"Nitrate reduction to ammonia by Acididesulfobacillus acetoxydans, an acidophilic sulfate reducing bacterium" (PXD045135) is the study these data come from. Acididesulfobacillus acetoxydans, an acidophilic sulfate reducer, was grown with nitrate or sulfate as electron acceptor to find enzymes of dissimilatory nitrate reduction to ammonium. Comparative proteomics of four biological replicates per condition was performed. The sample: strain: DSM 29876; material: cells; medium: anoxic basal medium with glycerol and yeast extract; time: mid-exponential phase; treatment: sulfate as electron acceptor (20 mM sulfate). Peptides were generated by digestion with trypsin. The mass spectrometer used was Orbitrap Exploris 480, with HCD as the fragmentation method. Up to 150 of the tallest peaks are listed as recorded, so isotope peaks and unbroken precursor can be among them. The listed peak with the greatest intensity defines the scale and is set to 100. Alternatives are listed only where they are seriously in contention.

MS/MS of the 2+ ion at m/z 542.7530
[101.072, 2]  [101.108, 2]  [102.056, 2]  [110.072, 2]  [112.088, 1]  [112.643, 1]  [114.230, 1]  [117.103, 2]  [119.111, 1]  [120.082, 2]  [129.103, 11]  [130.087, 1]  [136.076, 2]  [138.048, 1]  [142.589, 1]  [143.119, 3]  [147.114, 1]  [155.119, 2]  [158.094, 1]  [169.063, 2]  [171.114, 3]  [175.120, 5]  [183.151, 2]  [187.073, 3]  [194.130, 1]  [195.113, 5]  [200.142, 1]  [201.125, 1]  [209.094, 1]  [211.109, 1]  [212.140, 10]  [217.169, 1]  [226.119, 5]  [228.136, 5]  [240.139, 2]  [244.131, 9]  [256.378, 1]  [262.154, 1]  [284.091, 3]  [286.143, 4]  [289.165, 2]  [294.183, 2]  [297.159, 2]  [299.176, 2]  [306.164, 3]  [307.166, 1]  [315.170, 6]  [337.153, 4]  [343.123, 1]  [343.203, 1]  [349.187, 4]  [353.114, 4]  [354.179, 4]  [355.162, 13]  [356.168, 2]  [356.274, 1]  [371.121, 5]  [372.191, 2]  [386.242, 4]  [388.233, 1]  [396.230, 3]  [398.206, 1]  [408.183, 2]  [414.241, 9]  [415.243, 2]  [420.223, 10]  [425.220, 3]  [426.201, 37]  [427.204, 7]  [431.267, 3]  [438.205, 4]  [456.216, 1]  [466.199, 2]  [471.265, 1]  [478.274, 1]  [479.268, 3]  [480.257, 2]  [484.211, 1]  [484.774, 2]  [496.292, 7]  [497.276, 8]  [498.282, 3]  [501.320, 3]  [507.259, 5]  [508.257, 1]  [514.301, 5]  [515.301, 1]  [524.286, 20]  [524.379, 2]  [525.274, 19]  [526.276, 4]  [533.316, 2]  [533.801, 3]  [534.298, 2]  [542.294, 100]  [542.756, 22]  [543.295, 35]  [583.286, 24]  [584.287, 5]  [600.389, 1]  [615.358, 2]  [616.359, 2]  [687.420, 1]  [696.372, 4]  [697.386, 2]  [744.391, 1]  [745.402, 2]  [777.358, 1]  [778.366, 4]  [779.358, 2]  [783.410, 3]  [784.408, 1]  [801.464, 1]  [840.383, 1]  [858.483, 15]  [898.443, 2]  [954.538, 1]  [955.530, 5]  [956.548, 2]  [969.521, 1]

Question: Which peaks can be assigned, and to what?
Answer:
mz,ion
102.056,a1
112.088,imm. R-NH3
136.076,imm. Y
158.094,y1-NH3
169.063,b2-H2O
175.120,y1
187.073,b2
262.154,y2
284.091,b3-H2O
349.187,y3
371.121,b4-H2O
420.223,y4
484.211,b5-H2O
542.756,p++
583.286,y5
584.287,y5 isotope
696.372,y6
783.410,y7
784.408,y7 isotope
898.443,y8

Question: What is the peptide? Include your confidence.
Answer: EGDSLYASSR (99%)

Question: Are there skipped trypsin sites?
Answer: No, none.